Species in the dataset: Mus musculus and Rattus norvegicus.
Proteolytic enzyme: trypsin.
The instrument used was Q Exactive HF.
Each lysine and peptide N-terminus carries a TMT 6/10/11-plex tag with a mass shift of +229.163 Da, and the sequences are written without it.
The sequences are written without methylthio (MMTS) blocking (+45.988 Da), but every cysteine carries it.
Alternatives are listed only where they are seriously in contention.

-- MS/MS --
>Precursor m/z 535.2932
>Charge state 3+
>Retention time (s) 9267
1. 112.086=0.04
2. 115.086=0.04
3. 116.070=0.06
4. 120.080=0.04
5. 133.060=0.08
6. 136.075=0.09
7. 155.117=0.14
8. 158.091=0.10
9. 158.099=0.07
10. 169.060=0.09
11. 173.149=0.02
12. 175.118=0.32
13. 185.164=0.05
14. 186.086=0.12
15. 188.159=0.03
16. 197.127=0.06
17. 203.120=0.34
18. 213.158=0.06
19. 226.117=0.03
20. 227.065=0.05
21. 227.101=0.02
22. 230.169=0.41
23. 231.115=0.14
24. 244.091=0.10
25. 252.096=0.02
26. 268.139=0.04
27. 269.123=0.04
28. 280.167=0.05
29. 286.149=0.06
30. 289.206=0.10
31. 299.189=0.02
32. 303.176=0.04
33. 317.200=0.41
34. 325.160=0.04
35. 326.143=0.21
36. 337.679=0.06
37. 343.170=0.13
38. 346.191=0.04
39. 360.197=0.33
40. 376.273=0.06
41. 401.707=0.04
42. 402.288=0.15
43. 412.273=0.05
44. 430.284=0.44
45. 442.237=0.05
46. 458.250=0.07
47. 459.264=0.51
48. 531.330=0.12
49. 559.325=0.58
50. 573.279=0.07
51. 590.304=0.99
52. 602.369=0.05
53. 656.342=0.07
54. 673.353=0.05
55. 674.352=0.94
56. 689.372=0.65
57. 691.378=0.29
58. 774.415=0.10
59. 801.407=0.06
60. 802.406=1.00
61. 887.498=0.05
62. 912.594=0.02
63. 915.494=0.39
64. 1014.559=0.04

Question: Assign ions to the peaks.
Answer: {"802.406": "b5", "590.304": "y5", "674.352": "b4", "689.372": "y6", "559.325": "b3", "459.264": "y4", "430.284": "b2", "230.169": "tag ion", "317.200": "b1", "915.494": "b6", "203.120": "internal-VM-CO", "360.197": "y3", "175.118": "y1", "402.288": "a2", "231.115": "internal-VM", "343.170": "y3-NH3", "531.330": "a3", "186.086": "internal-GQ", "158.091": "y1-NH3", "289.206": "a1", "774.415": "a5", "244.091": "internal-DQ", "656.342": "b4-H2O", "573.279": "y5-NH3", "286.149": "y2-NH3", "213.158": "internal-LV", "442.237": "y4-NH3", "887.498": "a6", "185.164": "internal-LV-CO", "412.273": "b2-H2O", "1014.559": "b7", "112.086": "imm. R-NH3", "303.176": "y2"}

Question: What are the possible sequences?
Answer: SLEDQLVMVGQR [99%]

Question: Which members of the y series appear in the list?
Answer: y1, y2, y3, y4, y5 and y6.